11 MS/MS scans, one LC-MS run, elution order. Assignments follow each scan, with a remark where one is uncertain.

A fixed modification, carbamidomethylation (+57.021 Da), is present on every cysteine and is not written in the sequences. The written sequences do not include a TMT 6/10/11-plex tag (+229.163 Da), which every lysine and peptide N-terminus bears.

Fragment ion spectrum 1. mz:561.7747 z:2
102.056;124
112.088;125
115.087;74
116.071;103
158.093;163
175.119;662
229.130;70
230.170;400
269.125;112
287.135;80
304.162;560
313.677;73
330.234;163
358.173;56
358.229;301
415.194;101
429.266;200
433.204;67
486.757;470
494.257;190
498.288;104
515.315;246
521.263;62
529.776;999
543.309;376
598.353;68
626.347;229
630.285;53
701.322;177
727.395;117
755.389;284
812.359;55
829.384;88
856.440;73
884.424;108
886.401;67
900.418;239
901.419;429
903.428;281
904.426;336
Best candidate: QANM[+15.9949]EER
Confidence: 99%
Lower-ranked matches: none
PTMs: oxidation on M4
Theoretical neutral mass: 1121.5338 Da
Mass error: +0.9 ppm
Bonds covered: 6 of 6
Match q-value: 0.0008
From protein: Gelsolin (Gsn, P13020)
Matched peaks: 175.119 = y1, 304.162 = y2, 433.204 = y3, 358.229 = b1, 429.266 = b2, 543.309 = b3, 158.093 = y1-NH3, 287.135 = y2-NH3, 415.194 = y3-H2O, 630.285 = y5-CH4SO, 701.322 = y6-CH4SO, 626.347 = b4-CH4SO, 755.389 = b5-CH4SO, 330.234 = a1, 515.315 = a3, 529.776 = prec-CH4SO++, 102.056 = immonium E, 112.088 = immonium R-NH3, 230.170 = tag ion

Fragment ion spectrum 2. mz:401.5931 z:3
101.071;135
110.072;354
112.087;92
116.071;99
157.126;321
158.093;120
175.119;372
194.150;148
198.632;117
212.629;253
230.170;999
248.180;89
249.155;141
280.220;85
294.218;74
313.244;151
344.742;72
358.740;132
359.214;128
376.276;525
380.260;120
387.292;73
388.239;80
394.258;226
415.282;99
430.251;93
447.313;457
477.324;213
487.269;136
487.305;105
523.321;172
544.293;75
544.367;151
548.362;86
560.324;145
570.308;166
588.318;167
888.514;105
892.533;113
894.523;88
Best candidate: KEAGALR
Confidence: 40%
Lower-ranked matches: KELGAAR, probability 20%
Matched peaks for the first candidate: 175.119 = y1, 487.305 = y5, 294.218 = b1++, 358.740 = b2++, 394.258 = b3++, 158.093 = y1-NH3, 112.087 = immonium R-NH3, 230.170 = tag ion

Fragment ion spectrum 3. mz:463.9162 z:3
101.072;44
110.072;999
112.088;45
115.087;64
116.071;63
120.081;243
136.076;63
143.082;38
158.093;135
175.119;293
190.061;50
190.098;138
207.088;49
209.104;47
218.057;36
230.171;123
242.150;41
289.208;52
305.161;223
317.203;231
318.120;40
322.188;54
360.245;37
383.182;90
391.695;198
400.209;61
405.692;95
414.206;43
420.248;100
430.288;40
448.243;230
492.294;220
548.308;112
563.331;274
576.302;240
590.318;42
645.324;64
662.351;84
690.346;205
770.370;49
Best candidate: SMQNHAAVFR
Confidence: 99%
Lower-ranked matches: none
PTMs: only the fixed ones
Theoretical neutral mass: 1388.7186 Da
Mass error: +5.9 ppm
Bonds covered: 8 of 9
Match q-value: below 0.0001
From protein: Succinate dehydrogenase [ubiquinone] flavoprotein subunit, mitochondrial (Sdha, Q8K2B3)
Matched peaks: 175.119 = y1, 322.188 = y2, 492.294 = y4, 563.331 = y5, 317.203 = b1, 448.243 = b2, 576.302 = b3, 690.346 = b4, 414.206 = b5++, 158.093 = y1-NH3, 305.161 = y2-NH3, 405.692 = b5-NH3++, 289.208 = a1, 420.248 = a2, 548.308 = a3, 662.351 = a4, 115.087 = int(AA-CO), 143.082 = int(AA), 209.104 = int(HA), 242.150 = int(AAV), 101.072 = immonium Q, 110.072 = immonium H, 112.088 = immonium R-NH3, 120.081 = immonium F, 230.171 = tag ion

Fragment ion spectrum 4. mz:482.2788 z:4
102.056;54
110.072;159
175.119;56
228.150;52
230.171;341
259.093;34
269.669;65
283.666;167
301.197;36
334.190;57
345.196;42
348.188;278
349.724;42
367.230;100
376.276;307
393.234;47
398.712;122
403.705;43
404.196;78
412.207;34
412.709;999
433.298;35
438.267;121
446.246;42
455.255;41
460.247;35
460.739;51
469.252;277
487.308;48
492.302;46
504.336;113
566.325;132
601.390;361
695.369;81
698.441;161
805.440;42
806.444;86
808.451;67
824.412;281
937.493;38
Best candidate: HAQEELPPPPPQK
Confidence: 99%
Lower-ranked matches: none
PTMs: only the fixed ones
Theoretical neutral mass: 1925.0776 Da
Mass error: +4.4 ppm
Bonds covered: 10 of 12
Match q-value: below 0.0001
From protein: Dystrophin (Dmd, P11531)
Matched peaks: 376.276 = y1, 504.336 = y2, 601.390 = y3, 301.197 = y3++, 698.441 = y4, 349.724 = y4++, 367.230 = b1, 438.267 = b2, 566.325 = b3, 283.666 = b3++, 695.369 = b4, 348.188 = b4++, 824.412 = b5, 412.709 = b5++, 937.493 = b6, 469.252 = b6++, 487.308 = y2-NH3, 403.705 = b5-H2O++, 404.196 = b5-NH3++, 460.247 = b6-H2O++, 460.739 = b6-NH3++, 259.093 = int(EE), 102.056 = immonium E, 110.072 = immonium H, 230.171 = tag ion

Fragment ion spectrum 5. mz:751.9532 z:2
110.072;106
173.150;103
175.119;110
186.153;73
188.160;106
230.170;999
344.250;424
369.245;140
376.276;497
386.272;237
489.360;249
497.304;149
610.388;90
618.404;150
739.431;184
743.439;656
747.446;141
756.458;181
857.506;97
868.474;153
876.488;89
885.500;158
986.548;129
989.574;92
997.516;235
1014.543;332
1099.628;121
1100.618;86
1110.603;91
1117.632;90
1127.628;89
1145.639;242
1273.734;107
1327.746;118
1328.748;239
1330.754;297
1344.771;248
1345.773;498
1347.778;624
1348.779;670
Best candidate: RQLEEEIK
Confidence: 99%
Lower-ranked matches: none
PTMs: only the fixed ones
Theoretical neutral mass: 1501.8870 Da
Mass error: +3.2 ppm
Bonds covered: 7 of 7
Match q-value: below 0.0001
From protein: Myosin-1 (Myh1, Q5SX40)
Matched peaks: 376.276 = y1, 489.360 = y2, 618.404 = y3, 747.446 = y4, 876.488 = y5, 989.574 = y6, 1117.632 = y7, 386.272 = b1, 756.458 = b4, 885.500 = b5, 1014.543 = b6, 1127.628 = b7, 1099.628 = y7-H2O, 497.304 = b2-NH3, 610.388 = b3-NH3, 739.431 = b4-NH3, 868.474 = b5-NH3, 997.516 = b6-NH3, 1110.603 = b7-NH3, 857.506 = a5, 986.548 = a6, 743.439 = prec-NH3++, 230.170 = tag ion

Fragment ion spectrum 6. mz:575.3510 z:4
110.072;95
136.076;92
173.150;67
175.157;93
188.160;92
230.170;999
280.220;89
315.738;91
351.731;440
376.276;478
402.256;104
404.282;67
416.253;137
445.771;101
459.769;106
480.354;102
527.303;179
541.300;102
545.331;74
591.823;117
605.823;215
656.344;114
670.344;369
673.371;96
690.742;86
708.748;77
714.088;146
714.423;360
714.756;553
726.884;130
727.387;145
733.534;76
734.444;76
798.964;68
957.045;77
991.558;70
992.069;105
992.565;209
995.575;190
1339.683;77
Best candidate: KDESYEELLKK
Confidence: 99%
Lower-ranked matches: none
PTMs: only the fixed ones
Theoretical neutral mass: 2297.3654 Da
Mass error: +4.1 ppm
Bonds covered: 9 of 10
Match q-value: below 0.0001
From protein: Titin (Ttn, A2ASS6)
Matched peaks: 376.276 = y1, 733.534 = y2, 480.354 = y4++, 734.444 = y8++, 798.964 = y9++, 351.731 = b2++, 416.253 = b3++, 459.769 = b4++, 541.300 = b5++, 605.823 = b6++, 1339.683 = b7, 670.344 = b7++, 726.884 = b8++, 136.076 = immonium Y, 230.170 = tag ion, 727.387 = b8++ 13C

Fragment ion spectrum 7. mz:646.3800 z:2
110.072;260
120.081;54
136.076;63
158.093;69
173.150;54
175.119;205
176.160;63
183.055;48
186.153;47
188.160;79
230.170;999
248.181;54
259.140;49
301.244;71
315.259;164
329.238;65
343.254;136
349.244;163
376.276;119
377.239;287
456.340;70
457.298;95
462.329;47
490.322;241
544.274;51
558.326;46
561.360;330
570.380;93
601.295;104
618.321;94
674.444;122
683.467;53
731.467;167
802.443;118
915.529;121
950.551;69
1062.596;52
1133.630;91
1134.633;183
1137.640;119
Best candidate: FIAIGPSTTR
Confidence: 90%
Lower-ranked matches: none
PTMs: only the fixed ones
Theoretical neutral mass: 1290.7499 Da
Mass error: -3.4 ppm
Bonds covered: 6 of 9
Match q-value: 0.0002
From protein: Uroporphyrinogen-III synthase (Uros, P51163)
Matched peaks: 175.119 = y1, 618.321 = y6, 802.443 = y8, 915.529 = y9, 377.239 = b1, 490.322 = b2, 561.360 = b3, 674.444 = b4, 731.467 = b5, 158.093 = y1-NH3, 259.140 = y2-NH3, 544.274 = y5-NH3, 601.295 = y6-NH3, 349.244 = a1, 462.329 = a2, 120.081 = immonium F, 230.170 = tag ion

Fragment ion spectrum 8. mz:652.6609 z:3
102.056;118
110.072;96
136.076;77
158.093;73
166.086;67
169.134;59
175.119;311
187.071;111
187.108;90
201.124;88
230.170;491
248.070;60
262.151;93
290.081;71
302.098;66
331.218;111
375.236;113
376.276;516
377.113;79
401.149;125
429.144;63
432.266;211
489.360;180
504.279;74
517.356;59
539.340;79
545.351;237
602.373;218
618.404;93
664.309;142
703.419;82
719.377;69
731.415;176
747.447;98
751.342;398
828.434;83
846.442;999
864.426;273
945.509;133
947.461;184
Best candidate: TTLGEDVM[+15.9949]LSCELSR
Confidence: 99%
Lower-ranked matches: none
PTMs: oxidation on M8
Theoretical neutral mass: 1954.9543 Da
Mass error: +3.4 ppm
Bonds covered: 14 of 14
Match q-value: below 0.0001
From protein: Obscurin (Obscn, A2AAJ9)
Matched peaks: 175.119 = y1, 262.151 = y2, 375.236 = y3, 504.279 = y4, 664.309 = y5, 751.342 = y6, 864.426 = y7, 331.218 = b1, 432.266 = b2, 545.351 = b3, 602.373 = b4, 731.415 = b5, 846.442 = b6, 945.509 = b7, 158.093 = y1-NH3, 947.461 = y8-CH4SO, 828.434 = b6-H2O, 517.356 = a3, 703.419 = a5, 187.071 = int(GE), 201.124 = int(LS), 248.070 = int(SC), 290.081 = int(CE), 302.098 = int(GED), 377.113 = int(SCE), 102.056 = immonium E, 230.170 = tag ion

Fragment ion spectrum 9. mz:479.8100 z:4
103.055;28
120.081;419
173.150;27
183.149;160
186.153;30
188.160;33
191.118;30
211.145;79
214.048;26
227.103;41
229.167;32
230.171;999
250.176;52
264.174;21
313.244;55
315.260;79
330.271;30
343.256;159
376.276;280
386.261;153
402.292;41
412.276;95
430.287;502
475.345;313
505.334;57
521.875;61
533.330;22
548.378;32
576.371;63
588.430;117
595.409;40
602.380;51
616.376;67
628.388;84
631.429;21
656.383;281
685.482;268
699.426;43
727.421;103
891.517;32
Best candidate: ISPEAFKPLVK
Confidence: 99%
Lower-ranked matches: none
PTMs: only the fixed ones
Theoretical neutral mass: 1915.2115 Da
Mass error: -0.3 ppm
Bonds covered: 9 of 10
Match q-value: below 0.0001
From protein: Decorin (Dcn, P28654)
Matched peaks: 376.276 = y1, 475.345 = y2, 588.430 = y3, 685.482 = y4, 521.875 = y5++, 595.409 = y6++, 343.256 = b1, 430.287 = b2, 656.383 = b4, 727.421 = b5, 616.376 = b7++, 412.276 = b2-H2O, 315.260 = a1, 402.292 = a2, 628.388 = a4, 699.426 = a5, 183.149 = int(PL-CO), 211.145 = int(PL), 227.103 = int(PE), 505.334 = int(FK), 576.371 = int(AFK), 120.081 = immonium F, 230.171 = tag ion

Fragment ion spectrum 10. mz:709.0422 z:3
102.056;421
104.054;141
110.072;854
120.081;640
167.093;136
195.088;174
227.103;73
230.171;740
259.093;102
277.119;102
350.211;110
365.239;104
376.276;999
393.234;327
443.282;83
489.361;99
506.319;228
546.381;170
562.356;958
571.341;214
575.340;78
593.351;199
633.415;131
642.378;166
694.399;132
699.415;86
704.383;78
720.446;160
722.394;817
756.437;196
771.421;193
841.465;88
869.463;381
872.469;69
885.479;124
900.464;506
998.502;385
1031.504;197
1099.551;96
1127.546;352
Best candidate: YLSEFEEIEGHWK
Confidence: 99%
Lower-ranked matches: none
PTMs: only the fixed ones
Theoretical neutral mass: 2124.0934 Da
Mass error: +5.4 ppm
Bonds covered: 12 of 12
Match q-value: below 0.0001
Matched peaks: 376.276 = y1, 562.356 = y2, 699.415 = y3, 350.211 = y3++, 756.437 = y4, 885.479 = y5, 393.234 = b1, 506.319 = b2, 593.351 = b3, 722.394 = b4, 869.463 = b5, 998.502 = b6, 1127.546 = b7, 575.340 = b3-H2O, 704.383 = b4-H2O, 365.239 = a1, 694.399 = a4, 841.465 = a5, 1099.551 = a7, 167.093 = int(GH-CO), 195.088 = int(GH), 259.093 = int(EE), 277.119 = int(EF), 102.056 = immonium E, 110.072 = immonium H, 120.081 = immonium F, 230.171 = tag ion
Looks chimeric with: NVQAEEMVEFSSGLK/3 at m/z 709.38, with 443.282 = b2, 489.361 = y2, 546.381 = y3, 571.341 = b3, 633.415 = y4, 642.378 = b4, 720.446 = y5, 771.421 = b5, 900.464 = b6, 1031.504 = b7

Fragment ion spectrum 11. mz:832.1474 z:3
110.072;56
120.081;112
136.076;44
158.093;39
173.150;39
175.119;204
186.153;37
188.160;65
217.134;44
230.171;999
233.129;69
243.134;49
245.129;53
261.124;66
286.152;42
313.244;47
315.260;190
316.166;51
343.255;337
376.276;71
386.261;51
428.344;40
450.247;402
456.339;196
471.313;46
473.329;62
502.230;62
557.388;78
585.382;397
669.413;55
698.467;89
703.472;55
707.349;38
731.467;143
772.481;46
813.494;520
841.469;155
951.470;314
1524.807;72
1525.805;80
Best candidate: LLEIDPYLKPFAADFQR
Confidence: 99%
Lower-ranked matches: none
PTMs: only the fixed ones
Theoretical neutral mass: 2493.4037 Da
Mass error: +6.7 ppm
Bonds covered: 9 of 16
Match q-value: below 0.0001
Matched peaks: 175.119 = y1, 450.247 = y3, 707.349 = y6, 951.470 = y8, 841.469 = y12++, 343.255 = b1, 456.339 = b2, 585.382 = b3, 698.467 = b4, 813.494 = b5, 772.481 = b9++, 158.093 = y1-NH3, 286.152 = y2-NH3, 315.260 = a1, 428.344 = a2, 557.388 = a3, 217.134 = int(PF-CO), 233.129 = int(PY-CO), 243.134 = int(LE), 245.129 = int(PF), 261.124 = int(PY), 316.166 = int(PFA), 502.230 = int(PFAAD), 731.467 = int(PYLK), 120.081 = immonium F, 136.076 = immonium Y, 230.171 = tag ion

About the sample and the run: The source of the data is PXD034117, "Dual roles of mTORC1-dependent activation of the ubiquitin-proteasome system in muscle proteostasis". The sample is from Mus musculus. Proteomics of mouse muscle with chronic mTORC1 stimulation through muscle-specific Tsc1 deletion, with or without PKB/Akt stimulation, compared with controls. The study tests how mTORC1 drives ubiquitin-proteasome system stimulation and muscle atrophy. Sample details: material: skeletal muscle. Enzyme used for proteolysis: trypsin. Analysis was carried out on Q Exactive HF.